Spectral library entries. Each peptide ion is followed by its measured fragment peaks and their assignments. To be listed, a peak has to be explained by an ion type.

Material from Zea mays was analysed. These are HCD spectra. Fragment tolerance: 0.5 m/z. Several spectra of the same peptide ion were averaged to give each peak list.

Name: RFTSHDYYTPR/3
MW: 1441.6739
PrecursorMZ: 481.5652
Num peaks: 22
129.09 14 a1
136.11 31 imm. Y
175.10 25 y1
255.16 19 y2-NH3
272.22 15 y2
315.29 20 b5++
372.82 100 b6++
454.35 12 b7++
464.36 24 a4
474.25 17 b4-H2O
492.33 61 b4
493.33 11 b4 M+1
518.36 9 y4-H2O
536.35 43 y4
537.35 9 y4 M+1
629.40 10 b5
699.38 58 y5
700.41 17 y5 M+1
744.45 15 b6
745.46 9 b6 M+1
814.44 48 y6
815.41 12 y6 M+1
ID confidence: very strong, 99%

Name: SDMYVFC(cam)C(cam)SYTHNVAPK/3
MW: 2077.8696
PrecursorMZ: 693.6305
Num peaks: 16
136.01 58 imm. Y
147.17 25 y1
175.12 36 a2
203.11 35 b2
226.17 27 y2-H2O
244.18 100 y2
249.16 36 b4++
315.21 35 y3
334.15 44 b3
668.79 37 y11++
742.58 77 y12++
766.56 31 y7
792.08 46 y13++
929.63 25 y8
1016.63 54 y9
1176.63 41 y10
ID confidence: very strong, 99%